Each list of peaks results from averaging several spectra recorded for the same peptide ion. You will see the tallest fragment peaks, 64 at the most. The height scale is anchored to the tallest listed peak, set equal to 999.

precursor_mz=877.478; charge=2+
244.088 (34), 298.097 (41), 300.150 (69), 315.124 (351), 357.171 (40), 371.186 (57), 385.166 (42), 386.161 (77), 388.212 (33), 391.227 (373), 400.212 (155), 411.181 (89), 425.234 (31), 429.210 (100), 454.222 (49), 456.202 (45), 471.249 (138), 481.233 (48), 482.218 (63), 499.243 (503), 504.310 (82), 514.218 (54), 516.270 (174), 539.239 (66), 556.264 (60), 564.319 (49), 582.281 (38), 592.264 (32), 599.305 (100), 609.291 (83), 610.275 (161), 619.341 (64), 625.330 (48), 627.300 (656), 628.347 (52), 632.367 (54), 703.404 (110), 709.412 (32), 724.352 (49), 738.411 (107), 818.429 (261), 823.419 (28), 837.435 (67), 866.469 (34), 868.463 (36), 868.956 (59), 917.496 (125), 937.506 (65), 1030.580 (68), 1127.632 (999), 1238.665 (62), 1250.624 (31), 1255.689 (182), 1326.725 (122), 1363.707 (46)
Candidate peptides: {"AQDLAQPLVDAQIPFK": "99%"}
Modified residues: none | Molecular formula: C80H128N20O24 | Calculated monoisotopic mass: 1752.9410 Da | Order not fixed by the main ion series: A1-D3, P14-K16
Labelled peaks: 1127.632 = y10 | 627.300 = b6 | 499.243 = b5 | 391.227 = y3 | 315.124 = b3 | 818.429 = y7 | 1255.689 = y11 | 610.275 = b6-NH3 | 471.249 = a5 | 917.496 = y8 | 1326.725 = y12 | 703.404 = y6 | 599.305 = a6 | 411.181 = b4-NH3 | 609.291 = b6-H2O | 504.310 = y4 | 300.150 = internal DLA | 1030.580 = y9 | 837.435 = b8 | 619.341 = y11-H2O²⁺ | 482.218 = b5-NH3 | 1238.665 = y11-NH3 | 868.956 = precursor-NH3²⁺ | 632.367 = y5 | 628.347 = y11²⁺ | 724.352 = b7 | 564.319 = y10²⁺ | 481.233 = b5-H2O | 1363.707 = b13 | 298.097 = b3-NH3 | 357.171 = internal QDL | 868.463 = precursor-H2O²⁺ | 244.088 = internal QD | 425.234 = internal PLVD | 1250.624 = b12

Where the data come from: The sample analysed here came from Zea mays. Which fragmentation method? CID.